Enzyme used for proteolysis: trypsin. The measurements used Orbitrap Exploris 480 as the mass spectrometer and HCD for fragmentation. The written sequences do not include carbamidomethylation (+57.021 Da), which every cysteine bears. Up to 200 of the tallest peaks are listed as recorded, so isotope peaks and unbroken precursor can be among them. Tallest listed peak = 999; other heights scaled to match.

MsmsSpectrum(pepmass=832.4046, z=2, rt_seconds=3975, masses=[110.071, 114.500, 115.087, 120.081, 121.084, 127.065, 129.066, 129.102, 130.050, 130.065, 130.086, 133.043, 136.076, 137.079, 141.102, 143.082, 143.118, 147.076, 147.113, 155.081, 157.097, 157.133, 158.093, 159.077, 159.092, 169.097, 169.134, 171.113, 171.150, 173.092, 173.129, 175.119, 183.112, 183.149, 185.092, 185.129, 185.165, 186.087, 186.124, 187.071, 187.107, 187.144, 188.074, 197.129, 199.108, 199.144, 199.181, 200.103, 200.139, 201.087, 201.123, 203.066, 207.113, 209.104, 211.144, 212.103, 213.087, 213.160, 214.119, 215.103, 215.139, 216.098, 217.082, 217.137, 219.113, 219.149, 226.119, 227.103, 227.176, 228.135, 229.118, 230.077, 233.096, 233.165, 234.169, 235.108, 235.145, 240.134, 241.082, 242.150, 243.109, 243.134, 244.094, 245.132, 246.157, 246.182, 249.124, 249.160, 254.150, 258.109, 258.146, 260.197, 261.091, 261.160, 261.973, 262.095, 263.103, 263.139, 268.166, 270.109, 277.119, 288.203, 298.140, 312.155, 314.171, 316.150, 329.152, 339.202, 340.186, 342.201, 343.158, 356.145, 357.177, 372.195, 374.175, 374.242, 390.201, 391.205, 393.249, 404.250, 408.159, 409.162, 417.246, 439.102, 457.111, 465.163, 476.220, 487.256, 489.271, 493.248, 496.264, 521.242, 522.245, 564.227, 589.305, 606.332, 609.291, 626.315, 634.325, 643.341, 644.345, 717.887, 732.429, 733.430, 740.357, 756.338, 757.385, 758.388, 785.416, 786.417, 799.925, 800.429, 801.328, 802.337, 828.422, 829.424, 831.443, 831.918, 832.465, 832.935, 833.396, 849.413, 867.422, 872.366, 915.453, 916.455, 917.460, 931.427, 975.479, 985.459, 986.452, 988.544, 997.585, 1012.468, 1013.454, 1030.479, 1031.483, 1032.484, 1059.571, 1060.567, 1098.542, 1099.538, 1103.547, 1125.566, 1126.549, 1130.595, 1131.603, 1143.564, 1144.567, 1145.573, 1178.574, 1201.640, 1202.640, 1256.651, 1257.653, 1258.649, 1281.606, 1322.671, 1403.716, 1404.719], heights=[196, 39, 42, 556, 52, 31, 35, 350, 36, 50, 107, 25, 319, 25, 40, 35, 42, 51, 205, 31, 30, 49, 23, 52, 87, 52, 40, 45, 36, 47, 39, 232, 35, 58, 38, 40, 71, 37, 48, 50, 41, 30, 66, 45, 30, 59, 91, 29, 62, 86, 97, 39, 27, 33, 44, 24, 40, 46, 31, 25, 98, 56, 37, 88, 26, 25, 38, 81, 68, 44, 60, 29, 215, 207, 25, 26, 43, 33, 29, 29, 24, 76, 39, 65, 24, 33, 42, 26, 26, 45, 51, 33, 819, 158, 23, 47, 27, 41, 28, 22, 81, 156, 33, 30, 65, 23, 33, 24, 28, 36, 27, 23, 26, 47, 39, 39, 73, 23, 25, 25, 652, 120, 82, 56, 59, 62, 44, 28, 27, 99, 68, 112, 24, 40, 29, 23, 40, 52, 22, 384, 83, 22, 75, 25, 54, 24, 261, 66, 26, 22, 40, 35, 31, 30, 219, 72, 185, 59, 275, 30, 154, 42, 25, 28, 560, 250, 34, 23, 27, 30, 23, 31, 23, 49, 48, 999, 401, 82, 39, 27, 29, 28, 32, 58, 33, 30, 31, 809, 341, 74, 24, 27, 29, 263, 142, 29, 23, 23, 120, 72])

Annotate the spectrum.
ion	m/z
y1 +R	175.119
y2 +I	288.203
y3 +E	417.246
y5 +PE	643.341
y6 +N	757.385
y7 +A	828.422
y8 +S	915.453
y9 +D	1030.479
y10 +L	1143.564
y11 +L	1256.651
y12 +F	1403.716
b2 +ME	261.091
b3 +F	408.159
b4 +L	521.242
b5 +L	634.325
y1-NH3	158.093
y5-NH3	626.315
y6-NH3	740.357
y9-H2O	1012.468
y9-NH3	1013.454
a2	233.096
a4	493.248
a5	606.332
int(SA)	159.077
int(AN)	186.087
int(PE-CO)	199.108
int(LL-CO)	199.181
int(LD-CO)	201.123
int(DS)	203.066
int(NP)	212.103
int(EI-CO)	215.139
int(PE)	227.103
int(LL)	227.176
int(LD)	229.118
int(FL-CO)	233.165
int(EI)	243.134
int(EF-CO)	249.124
int(FL)	261.160
int(EF)	277.119
int(LDS-H2O)	298.140
int(LDS)	316.150
int(LLD)	342.201
int(PEE)	356.145
int(EFL-H2O)	372.195
int(FLL)	374.242
int(EFL)	390.201
int(FLLD)	489.271
imm(F)	120.081
imm(F) 13C	121.084
int(FL-CO) 13C	234.169
b2 13C	262.095
int(EFL) 13C	391.205
b3 13C	409.162
b4 13C	522.245
y5 13C	644.345
y6 13C	758.388
y7 13C	829.424
y8 13C	916.455
y8 13C2	917.460
y9 13C	1031.483
y9 13C2	1032.484
y10 13C	1144.567
y10 13C2	1145.573
y11 13C	1257.653
y11 13C2	1258.649
y12 13C	1404.719

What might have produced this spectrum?
1) MEFLLDSANPEEIR | confident

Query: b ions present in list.
b2, b3, b4 and b5.

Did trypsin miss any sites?
Zero.

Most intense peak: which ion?
The identity of the m/z 1030.479 peak is y9: the last 9 residues (DSANPEEIR), charge 1+.